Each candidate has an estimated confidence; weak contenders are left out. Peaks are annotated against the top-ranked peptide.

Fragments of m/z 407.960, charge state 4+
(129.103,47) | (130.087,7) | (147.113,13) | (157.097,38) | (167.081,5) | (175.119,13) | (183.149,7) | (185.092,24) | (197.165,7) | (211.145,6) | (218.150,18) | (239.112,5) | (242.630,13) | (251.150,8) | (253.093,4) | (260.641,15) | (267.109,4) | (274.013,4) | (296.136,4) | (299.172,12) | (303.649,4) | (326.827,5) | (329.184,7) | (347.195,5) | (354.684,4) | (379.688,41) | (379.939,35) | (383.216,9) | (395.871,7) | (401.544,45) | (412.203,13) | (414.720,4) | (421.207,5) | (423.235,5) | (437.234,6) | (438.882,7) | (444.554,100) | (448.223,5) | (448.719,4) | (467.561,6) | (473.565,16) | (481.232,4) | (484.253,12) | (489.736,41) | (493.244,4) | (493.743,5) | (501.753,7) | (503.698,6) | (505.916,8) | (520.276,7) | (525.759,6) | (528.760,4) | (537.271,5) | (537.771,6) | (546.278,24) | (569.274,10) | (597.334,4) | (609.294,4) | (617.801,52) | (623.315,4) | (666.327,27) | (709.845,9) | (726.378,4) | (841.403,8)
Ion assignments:
| m/z | ion |
|---|---|
| 175.119 | y1 |
| 383.216 | y3 |
| 520.276 | y4 |
| 260.641 | y4^2 |
| 525.759 | y8^2 |
| 569.274 | y9^2 |
| 617.801 | y10^2 |
| 412.203 | y10^3 |
| 666.327 | y11^2 |
| 444.554 | y11^3 |
| 709.845 | y12^2 |
| 473.565 | y12^3 |
| 505.916 | y13^3 |
| 379.688 | y13^4 |
| 211.145 | b2 |
| 448.719 | y7-NH3^2 |
| 609.294 | y10-NH3^2 |
| 546.278 | b10-H2O^2 |
| 183.149 | a2 |
| 379.939 | y13^4 M+1 |
Potential peptides: {"LPSPPSHQQHHAHR": "99%"}
Modified residues: none
Share of listed intensity explained: 48%
Cleavages seen: 9 of 13
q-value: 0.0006
Precursor neutral mass: 1627.811 Da

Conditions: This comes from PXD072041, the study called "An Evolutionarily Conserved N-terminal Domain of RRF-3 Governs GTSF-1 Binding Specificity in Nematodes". Species listed for the study: Caenorhabditis briggsae and Pristionchus pacificus. Sample details: material: whole animals (gravid adults); genotype: wild type; treatment: IgG control (rabbit IgG); time: adult; extract: immunoprecipitation. enzyme=trypsin. Acquisition: HCD on Q Exactive Plus.